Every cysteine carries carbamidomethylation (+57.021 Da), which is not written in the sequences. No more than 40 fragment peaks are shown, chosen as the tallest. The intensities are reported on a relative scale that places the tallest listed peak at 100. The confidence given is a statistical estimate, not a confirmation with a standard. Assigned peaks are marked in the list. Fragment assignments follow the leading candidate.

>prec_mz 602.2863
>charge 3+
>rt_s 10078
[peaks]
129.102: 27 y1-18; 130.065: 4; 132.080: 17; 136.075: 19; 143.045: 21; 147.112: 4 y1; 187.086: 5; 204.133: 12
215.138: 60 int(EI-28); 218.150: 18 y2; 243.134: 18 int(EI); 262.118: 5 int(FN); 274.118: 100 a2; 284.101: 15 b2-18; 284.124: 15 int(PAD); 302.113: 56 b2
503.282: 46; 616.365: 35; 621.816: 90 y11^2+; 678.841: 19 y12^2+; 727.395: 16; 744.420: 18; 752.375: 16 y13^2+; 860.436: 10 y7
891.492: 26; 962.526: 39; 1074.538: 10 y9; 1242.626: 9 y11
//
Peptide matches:
* DWFNPADVEIERDAK: 99%
Theoretical neutral mass: 1803.8428 Da
Intensity explained: 65%
Backbone bonds with an ion: 7 of 14
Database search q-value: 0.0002

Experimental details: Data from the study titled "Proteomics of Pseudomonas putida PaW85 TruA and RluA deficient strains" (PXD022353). Organism(s): Pseudomonas putida KT2440. Conditions of this sample: strain: PaW85 (KT2440 isogenic); material: whole cells; genotype: truA deletion; medium: M9 glucose + casamino acids; time: mid-log phase. The peptides come from proteins digested with trypsin. Recorded on LTQ Orbitrap XL.